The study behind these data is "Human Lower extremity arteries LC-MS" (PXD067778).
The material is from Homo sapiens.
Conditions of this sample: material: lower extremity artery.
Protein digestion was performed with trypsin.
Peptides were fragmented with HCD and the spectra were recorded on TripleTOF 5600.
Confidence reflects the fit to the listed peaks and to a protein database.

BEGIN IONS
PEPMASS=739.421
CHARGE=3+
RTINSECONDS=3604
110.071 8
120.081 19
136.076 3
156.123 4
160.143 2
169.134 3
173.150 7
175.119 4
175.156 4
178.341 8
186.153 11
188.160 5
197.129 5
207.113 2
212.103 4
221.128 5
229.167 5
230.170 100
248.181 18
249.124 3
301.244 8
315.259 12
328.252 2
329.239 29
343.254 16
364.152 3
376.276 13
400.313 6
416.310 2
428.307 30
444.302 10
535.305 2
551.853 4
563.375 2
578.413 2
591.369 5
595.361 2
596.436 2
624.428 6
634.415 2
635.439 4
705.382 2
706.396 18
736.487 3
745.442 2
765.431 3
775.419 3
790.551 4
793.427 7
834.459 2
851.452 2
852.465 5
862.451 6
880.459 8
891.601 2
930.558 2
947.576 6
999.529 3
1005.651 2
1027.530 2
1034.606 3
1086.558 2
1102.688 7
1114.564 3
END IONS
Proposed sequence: (+229.16)-LTFDSSFSPNTGK(+229.16)K(+229.16) (0.99)
Mods: a TMT 6/10/11-plex tag on the N-terminus, a TMT 6/10/11-plex tag on K13 and a TMT 6/10/11-plex tag on K14 | Calculated monoisotopic mass: 2215.2457 Da | Share of listed intensity explained: 55% | Protein: Non-selective voltage-gated ion channel VDAC1 (VDAC1, P21796) | Species: Homo sapiens
Ions assigned: 376.276 [y(1)], 790.551 [y(3)], 891.601 [y(4)], 1005.651 [y(5)], 1102.688 [y(6)], 551.853 [y(6)++], 595.361 [y(7)++], 343.254 [b(1)], 444.302 [b(2)], 591.369 [b(3)], 706.396 [b(4)], 793.427 [b(5)], 880.459 [b(6)], 1027.530 [b(7)], 1114.564 [b(8)], 775.419 [b(5)-H2O], 862.451 [b(6)-H2O], 315.259 [a(1)], 416.310 [a(2)], 563.375 [a(3)], 765.431 [a(5)], 852.465 [a(6)], 999.529 [a(7)], 1086.558 [a(8)], 364.152 [int(TFD)], 120.081 [immonium F], 230.170 [tag ion]